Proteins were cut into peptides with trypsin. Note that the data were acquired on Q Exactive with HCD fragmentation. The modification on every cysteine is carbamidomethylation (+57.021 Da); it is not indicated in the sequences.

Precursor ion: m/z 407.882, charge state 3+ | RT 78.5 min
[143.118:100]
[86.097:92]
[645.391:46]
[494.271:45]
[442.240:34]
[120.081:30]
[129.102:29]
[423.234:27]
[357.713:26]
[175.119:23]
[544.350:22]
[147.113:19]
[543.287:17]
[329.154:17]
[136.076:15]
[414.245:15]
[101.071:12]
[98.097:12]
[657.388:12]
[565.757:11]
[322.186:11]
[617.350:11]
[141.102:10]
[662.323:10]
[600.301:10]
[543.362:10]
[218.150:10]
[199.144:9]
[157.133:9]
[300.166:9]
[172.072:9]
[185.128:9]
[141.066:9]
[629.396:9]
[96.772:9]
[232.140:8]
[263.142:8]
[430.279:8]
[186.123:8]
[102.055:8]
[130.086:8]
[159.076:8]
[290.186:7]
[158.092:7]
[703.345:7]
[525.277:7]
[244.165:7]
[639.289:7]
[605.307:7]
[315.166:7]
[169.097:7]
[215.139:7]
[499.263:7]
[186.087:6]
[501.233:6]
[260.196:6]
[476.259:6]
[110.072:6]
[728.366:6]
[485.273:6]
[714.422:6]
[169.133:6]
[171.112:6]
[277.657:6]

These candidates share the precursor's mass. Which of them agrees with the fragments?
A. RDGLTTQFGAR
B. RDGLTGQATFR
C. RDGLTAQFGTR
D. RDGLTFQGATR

RDGLTGQATFR (B). b and y ions matched to peaks: 4 for A, 9 for B, 4 for C and 4 for D.

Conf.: very high, 99%
Fragment assignments: 86.10 (imm(L/I)), 494.27 (y4), 442.24 (b4), 120.08 (imm(F)), 423.23 (y3), 175.12 (y1), 543.29 (b5), 329.15 (b3), 414.25 (a4), 101.07 (imm(Q)), 322.19 (y2), 662.32 (y6-NH3), 600.30 (b6), 263.14 (b5-H2O^2), 158.09 (y1-NH3), 525.28 (b5-H2O), 605.31 (y5-NH3), 476.26 (y4-H2O), 728.37 (b7)